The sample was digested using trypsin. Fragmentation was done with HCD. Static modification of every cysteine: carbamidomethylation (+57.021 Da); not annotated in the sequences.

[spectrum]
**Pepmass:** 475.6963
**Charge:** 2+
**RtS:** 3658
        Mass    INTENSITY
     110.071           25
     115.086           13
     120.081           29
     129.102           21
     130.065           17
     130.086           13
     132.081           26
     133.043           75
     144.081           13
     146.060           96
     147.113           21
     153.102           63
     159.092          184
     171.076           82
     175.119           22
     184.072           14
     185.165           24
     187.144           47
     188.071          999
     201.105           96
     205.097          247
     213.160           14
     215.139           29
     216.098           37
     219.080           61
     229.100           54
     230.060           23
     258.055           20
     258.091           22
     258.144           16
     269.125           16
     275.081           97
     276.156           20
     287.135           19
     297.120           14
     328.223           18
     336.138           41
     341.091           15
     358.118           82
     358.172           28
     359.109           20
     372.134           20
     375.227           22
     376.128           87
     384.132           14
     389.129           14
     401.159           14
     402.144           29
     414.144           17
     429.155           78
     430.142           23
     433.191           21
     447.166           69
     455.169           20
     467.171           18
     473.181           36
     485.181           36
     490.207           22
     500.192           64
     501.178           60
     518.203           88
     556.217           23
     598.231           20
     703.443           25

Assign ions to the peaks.
y1: 205.097
y2: 336.138
y3: 433.191
b2: 275.081
b3: 376.128
b4: 447.166
b5: 518.203
b2-NH3: 258.055
b3-H2O: 358.118
b4-H2O: 429.155
b4-NH3: 430.142
b5-H2O: 500.192
b5-NH3: 501.178
b6-NH3: 598.231
a1: 133.043
a5: 490.207
int(NTA-H2O): 269.125
int(NTA): 287.135
int(NTAA): 358.172
imm. W: 159.092

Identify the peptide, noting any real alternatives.
CNTAAPMW (99%)

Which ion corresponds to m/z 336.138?
For m/z 336.138, the assignment is y2: the last 2 residues (MW), charge 1+.

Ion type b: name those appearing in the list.
b2, b3, b4 and b5.